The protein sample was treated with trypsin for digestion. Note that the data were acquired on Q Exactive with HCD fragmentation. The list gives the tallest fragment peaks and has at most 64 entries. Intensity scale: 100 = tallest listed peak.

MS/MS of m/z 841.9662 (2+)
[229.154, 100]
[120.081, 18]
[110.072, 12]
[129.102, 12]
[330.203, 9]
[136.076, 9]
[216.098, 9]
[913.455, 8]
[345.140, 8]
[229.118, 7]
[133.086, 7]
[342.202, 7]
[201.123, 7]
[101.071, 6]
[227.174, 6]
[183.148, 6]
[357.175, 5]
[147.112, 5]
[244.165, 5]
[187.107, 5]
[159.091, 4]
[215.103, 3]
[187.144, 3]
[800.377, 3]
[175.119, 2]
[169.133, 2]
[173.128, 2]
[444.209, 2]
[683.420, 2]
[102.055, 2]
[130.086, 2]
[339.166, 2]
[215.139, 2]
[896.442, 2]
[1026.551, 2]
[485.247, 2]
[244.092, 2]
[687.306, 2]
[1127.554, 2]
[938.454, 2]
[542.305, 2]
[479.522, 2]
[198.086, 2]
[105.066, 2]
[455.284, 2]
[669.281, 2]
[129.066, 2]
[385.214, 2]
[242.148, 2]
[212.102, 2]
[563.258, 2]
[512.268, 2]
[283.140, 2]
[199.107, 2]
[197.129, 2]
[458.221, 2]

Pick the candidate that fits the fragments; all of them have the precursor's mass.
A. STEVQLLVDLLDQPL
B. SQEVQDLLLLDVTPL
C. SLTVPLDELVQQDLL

The answer is SQEVQDLLLLDVTPL, option B.

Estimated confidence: 99%
Explained peaks: y(2) at 229.15 | y(3) at 330.20 | b(2) at 216.10 | b(8) at 913.46 | b(3) at 345.14 | EV internal at 229.12 | DLL internal at 342.20 | VT internal at 201.12 | imm(Q) at 101.07 | LL internal at 227.17 | QEV internal at 357.18 | DV-CO internal at 187.11 | DV internal at 215.10 | b(7) at 800.38 | VT-CO internal at 173.13 | b(4) at 444.21 | imm(E) at 102.06 | QEV-H2O internal at 339.17 | b(8)-NH3 at 896.44 | b(9) at 1026.55 | QD internal at 244.09 | b(2)-H2O at 198.09 | DLLL internal at 455.28 | b(6)-H2O at 669.28 | TP internal at 199.11